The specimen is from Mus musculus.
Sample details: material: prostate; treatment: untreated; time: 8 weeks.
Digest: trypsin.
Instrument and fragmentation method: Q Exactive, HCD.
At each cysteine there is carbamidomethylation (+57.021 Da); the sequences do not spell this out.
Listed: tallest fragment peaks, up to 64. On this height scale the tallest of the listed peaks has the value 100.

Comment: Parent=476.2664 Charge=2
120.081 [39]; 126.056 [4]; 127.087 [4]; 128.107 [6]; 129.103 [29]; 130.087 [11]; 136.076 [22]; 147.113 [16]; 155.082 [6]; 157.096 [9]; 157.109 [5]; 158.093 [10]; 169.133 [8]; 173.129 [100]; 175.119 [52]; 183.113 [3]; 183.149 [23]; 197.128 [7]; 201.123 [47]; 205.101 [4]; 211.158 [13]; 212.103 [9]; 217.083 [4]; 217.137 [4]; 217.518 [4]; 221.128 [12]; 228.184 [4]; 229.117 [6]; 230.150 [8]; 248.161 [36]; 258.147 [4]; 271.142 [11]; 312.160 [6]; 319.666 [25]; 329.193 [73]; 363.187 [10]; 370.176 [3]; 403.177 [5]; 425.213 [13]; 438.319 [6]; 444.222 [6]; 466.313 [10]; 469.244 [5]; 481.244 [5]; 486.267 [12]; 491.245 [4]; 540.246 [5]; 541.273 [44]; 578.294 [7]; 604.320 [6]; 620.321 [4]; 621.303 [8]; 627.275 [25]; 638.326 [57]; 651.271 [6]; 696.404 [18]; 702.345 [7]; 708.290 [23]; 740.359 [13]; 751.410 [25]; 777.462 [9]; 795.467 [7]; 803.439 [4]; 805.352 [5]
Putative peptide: TVLPPDGPR
Confidence: near certain, 99%
Competing matches: n/a
Explained intensity: 49%
Neutral mass: 950.518 Da
Stretches of unproven order: T1-V2, G7-P8
Peak identities:
127.087,int GP-CO
155.082,int GP
157.109,y1-H2O
158.093,y1-NH3
173.129,a2
175.119,y1
183.113,b2-H2O
201.123,b2
271.142,y5^2
319.666,y6^2
329.193,y3
444.222,y4
541.273,y5
620.321,y6-H2O
621.303,y6-NH3
638.326,y6
751.410,y7
Apparently also in the isolation window: GGPLSDSYR/2 at m/z 476.23, with b3 212.103, y3 425.213, y5 627.275, y6 740.359